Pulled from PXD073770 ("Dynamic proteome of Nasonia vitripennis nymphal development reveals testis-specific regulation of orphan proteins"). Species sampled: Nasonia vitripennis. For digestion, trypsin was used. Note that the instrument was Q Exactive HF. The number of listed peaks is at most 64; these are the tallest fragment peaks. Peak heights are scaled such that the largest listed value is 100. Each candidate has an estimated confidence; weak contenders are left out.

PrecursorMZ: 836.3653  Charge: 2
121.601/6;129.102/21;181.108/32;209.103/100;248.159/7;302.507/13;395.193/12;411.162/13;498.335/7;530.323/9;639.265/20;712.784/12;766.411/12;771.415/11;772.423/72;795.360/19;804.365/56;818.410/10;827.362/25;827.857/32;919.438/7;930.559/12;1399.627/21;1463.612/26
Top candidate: HASDLDNC[Carbamidomethyl]NHLM[Oxidation]TK
Assignment confidence: good, 90%
Mods: carbamidomethylation on C8 and oxidation on M12; Formula: C66H106N22O25S2; Monoisotopic mass: 1670.7141 Da; Error: +1.2 ppm; Matched intensity: 68%; Cleavages seen: 5 of 13; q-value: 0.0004; Precursor neutral mass: 1670.716 Da; Order taken from the database: H1-A2, S3-D4, L5-D6, N7-L11, T13-K14
Ion assignments:
248.159,y2
395.193,y3
1463.612,y12
209.103,b2
411.162,b4
639.265,b6
712.784,b12^2
129.102,y1-H2O
1399.627,y12-CH4SO
181.108,a2
804.365,precursor-CH4SO^2
827.362,precursor-H2O^2
827.857,precursor-NH3^2